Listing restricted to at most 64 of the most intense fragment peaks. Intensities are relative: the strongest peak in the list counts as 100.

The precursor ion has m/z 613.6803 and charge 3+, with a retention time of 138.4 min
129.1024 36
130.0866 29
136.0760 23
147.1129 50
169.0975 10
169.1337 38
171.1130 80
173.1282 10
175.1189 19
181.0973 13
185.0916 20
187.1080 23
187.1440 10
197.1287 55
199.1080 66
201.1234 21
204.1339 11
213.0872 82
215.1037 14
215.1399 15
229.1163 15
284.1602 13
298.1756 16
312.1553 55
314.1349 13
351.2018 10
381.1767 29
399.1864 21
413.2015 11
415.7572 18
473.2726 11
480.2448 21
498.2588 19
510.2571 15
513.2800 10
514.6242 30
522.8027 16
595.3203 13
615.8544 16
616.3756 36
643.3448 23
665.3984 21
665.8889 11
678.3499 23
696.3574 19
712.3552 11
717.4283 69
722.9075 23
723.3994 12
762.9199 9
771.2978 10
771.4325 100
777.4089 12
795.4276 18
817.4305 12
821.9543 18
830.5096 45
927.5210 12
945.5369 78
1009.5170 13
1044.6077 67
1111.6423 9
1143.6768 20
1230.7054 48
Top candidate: VPTPDVSVVDLTARLEK
Estimated confidence: 95%
Other possibilities: nothing close
Modified residues: none | Formula: C81H139N21O27 | Calculated monoisotopic mass: 1838.0149 Da | Precursor error: +2.2 ppm | Matched intensity: 85% | Cleavages seen: 12 of 16 | Observed mass: 1838.019 Da | Residues the ladder does not order: V1-P2, A13-E16
Fragment assignments:
129.1024 36 y1-H2O
130.0866 29 y1-NH3
136.0760 23 none
147.1129 50 y1
169.0975 10 int(VS-H2O)
169.1337 38 a2
171.1130 80 int(PT-CO)
173.1282 10 none
175.1189 19 none
181.0973 13 int(PT-H2O)
185.0916 20 int(PD-CO)
187.1080 23 int(VS)
187.1440 10 int(LT-CO)
197.1287 55 b2
199.1080 66 int(PT)
201.1234 21 int(DL-CO)
204.1339 11 none
213.0872 82 int(PD)
215.1037 14 int(DV)
215.1399 15 int(LT)
229.1163 15 int(DL)
284.1602 13 none
298.1756 16 b3
312.1553 55 int(PDV)
314.1349 13 int(TPD)
351.2018 10 none
381.1767 29 none
399.1864 21 int(PDVS)
413.2015 11 int(TPDV)
415.7572 18 y7++
473.2726 11 y8++
480.2448 21 none
498.2588 19 int(PDVSV)
510.2571 15 b5
513.2800 10 none
514.6242 30 y14+++
522.8027 16 y9++
595.3203 13 none
615.8544 16 y11++
616.3756 36 y5
643.3448 23 none
665.3984 21 y12++
665.8889 11 none
678.3499 23 b7-H2O
696.3574 19 b7
712.3552 11 none
717.4283 69 y6
722.9075 23 y13++
723.3994 12 none
762.9199 9 y14-NH3++
771.2978 10 none
771.4325 100 y14++
777.4089 12 b8-H2O
795.4276 18 b8
817.4305 12 none
821.9543 18 y15++
830.5096 45 y7
927.5210 12 y8-H2O
945.5369 78 y8
1009.5170 13 b10
1044.6077 67 y9
1111.6423 9 none
1143.6768 20 y10
1230.7054 48 y11

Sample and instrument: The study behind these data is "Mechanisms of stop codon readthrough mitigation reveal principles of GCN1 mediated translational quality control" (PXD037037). Species in the dataset: Caenorhabditis elegans and Homo sapiens. The digest was prepared with trypsin. Tandem mass spectra were obtained on Q Exactive HF by means of HCD fragmentation.